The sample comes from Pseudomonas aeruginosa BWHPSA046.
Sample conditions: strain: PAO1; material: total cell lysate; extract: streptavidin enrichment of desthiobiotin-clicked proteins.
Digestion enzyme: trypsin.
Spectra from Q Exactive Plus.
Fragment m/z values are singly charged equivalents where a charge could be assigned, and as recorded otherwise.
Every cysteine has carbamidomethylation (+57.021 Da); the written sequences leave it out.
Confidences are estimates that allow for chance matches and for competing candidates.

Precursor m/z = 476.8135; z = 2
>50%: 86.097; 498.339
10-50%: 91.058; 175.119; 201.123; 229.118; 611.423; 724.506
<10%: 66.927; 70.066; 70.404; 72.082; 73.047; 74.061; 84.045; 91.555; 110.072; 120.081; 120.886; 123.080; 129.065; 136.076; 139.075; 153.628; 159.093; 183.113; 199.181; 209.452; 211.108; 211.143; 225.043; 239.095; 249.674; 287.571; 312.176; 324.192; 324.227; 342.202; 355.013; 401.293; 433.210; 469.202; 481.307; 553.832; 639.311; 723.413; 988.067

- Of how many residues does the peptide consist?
  Its length is 8 residues.

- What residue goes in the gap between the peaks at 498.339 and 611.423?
  The interval measures 113.084 and matches leucine or isoleucine (L/I), residue mass 113.084.

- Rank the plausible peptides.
  EVLIPLIR - very high, 99%

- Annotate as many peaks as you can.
  175.119 = y1; 498.339 = y4; 249.674 = y4²⁺; 611.423 = y5; 724.506 = y6; 229.118 = b2; 342.202 = b3; 481.307 = y4-NH3; 211.108 = b2-H2O; 324.192 = b3-H2O; 201.123 = a2; 211.143 = IP internal; 324.227 = LIP internal; 70.066 = imm P; 72.082 = imm V; 84.045 = imm E-H2O; 86.097 = imm L/I